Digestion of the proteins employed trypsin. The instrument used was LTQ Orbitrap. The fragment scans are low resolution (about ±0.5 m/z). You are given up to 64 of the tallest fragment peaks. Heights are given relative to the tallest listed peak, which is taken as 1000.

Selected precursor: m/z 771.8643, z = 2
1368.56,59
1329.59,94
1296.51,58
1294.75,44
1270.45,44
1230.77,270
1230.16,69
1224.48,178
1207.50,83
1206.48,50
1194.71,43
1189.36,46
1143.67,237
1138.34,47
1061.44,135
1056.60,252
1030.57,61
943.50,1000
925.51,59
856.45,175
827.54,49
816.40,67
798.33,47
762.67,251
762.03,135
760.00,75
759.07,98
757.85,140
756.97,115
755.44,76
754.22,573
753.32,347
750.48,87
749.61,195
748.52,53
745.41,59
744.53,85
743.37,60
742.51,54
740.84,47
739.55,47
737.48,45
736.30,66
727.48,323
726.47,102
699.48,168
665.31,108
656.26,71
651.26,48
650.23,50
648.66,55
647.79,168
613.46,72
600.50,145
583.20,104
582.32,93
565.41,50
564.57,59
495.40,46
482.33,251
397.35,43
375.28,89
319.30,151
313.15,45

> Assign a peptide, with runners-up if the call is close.
VNVSSISENMYGSR
Estimated probability: 99%
Alternative assignments: none

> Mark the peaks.
mz,ion
319.30,y3
482.33,y4
613.46,y5
727.48,y6
856.45,y7
943.50,y8
1056.60,y9
1143.67,y10
1230.77,y11
1329.59,y12
665.31,y12²⁺
313.15,b3
600.50,b6
816.40,b8
925.51,y8-H2O
582.32,b6-H2O

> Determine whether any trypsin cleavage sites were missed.
No, none.

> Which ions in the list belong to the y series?
y3, y4, y5, y6, y7, y8, y9, y10, y11 and y12.